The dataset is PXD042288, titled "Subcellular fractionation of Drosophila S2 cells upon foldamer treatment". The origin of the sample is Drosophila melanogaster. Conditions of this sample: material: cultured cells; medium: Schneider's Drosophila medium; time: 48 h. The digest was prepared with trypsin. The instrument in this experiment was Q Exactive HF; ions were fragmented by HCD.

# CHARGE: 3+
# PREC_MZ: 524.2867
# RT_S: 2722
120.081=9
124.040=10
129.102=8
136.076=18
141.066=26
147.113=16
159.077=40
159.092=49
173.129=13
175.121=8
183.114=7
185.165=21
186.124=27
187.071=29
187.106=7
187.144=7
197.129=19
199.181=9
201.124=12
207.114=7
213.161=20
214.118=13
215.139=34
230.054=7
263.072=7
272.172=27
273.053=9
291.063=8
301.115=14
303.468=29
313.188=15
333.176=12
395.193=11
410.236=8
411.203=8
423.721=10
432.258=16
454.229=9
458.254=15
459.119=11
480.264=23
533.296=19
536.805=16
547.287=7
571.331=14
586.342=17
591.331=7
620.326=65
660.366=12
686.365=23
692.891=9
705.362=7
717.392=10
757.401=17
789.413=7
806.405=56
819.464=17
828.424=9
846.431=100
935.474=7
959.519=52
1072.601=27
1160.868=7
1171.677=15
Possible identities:
1. GENVVLLGEIDREK | very high
Modified residues: none
Calculated monoisotopic mass: 1569.8362 Da
Mass error: +1.3 ppm
Bond coverage: 11 of 13
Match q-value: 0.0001
Measured neutral mass: 1569.838 Da
Peak assignments:
- y1-H2O, 129.10
- y1, 147.11
- a2, 159.08
- b2, 187.07
- b3, 301.12
- int. NVV, 313.19
- y7^2+, 423.72
- y3, 432.26
- y8^2+, 480.26
- y9^2+, 536.81
- y4, 547.29
- y10^2+, 586.34
- y5, 660.37
- y12^2+, 692.89
- y6, 789.41
- y7-H2O, 828.42
- y7, 846.43
- y8, 959.52
- y9, 1072.60
- y10, 1171.68